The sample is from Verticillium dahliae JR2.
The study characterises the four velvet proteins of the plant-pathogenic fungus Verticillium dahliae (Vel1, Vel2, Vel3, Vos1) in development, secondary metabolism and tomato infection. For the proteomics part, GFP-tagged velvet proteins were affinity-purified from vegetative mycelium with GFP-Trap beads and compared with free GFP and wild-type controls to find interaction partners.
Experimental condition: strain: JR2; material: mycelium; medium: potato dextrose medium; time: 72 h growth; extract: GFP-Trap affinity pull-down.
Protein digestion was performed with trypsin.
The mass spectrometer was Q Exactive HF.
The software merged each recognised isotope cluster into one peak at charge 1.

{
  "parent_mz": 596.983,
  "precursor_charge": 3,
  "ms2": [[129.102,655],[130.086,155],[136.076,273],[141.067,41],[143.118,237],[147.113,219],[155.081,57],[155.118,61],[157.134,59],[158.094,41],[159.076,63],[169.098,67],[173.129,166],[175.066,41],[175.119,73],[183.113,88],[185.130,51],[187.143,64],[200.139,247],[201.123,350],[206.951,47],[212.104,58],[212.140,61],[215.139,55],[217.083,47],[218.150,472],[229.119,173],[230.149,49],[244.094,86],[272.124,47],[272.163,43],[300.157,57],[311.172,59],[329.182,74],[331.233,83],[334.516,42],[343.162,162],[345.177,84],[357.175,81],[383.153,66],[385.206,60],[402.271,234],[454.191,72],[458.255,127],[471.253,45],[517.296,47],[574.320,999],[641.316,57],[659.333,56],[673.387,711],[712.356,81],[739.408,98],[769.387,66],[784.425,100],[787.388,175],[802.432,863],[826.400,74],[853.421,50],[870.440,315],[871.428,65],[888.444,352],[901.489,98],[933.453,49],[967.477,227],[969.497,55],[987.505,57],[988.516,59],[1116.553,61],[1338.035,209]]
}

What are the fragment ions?
147.113 (y1+); 218.150 (y2+); 331.233 (y3+); 402.271 (y4+); 517.296 (y5+); 574.320 (y6+); 673.387 (y7+); 802.432 (y8+); 901.489 (y9+); 230.149 (b2+); 345.177 (b3+); 458.255 (b4+); 659.333 (b7+); 787.388 (b9+); 888.444 (b10+); 987.505 (b11+); 1116.553 (b12+); 129.102 (y1-H2O+); 130.086 (y1-NH3+); 200.139 (y2-H2O+); 201.123 (y2-NH3+); 784.425 (y8-H2O+); 212.140 (b2-H2O+); 641.316 (b7-H2O+); 712.356 (b8-H2O+); 357.175 (b8-NH3++); 769.387 (b9-H2O+); 870.440 (b10-H2O+); 871.428 (b10-NH3+); 969.497 (b11-H2O+); 141.067 (internal-SA-H2O); 157.134 (internal-AI-CO); 159.076 (internal-SA); 185.130 (internal-AI); 229.119 (internal-DI); 244.094 (internal-GDA); 272.124 (internal-VGD); 300.157 (internal-DAI); 329.182 (internal-AGTV); 343.162 (internal-DIGG); 385.206 (internal-VEVG); 988.516 (b11+ isotope)

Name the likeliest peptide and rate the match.
TKDIGGSAGTVEVGDAIAK
Match probability: 99%

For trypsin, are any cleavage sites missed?
Total missed: 1 (after K2).

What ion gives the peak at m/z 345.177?
Identity of m/z 345.177: b3+ - the first 3 residues (TKD), charge 1+.

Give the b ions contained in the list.
b2, b3, b4, b7, b9, b10, b11 and b12.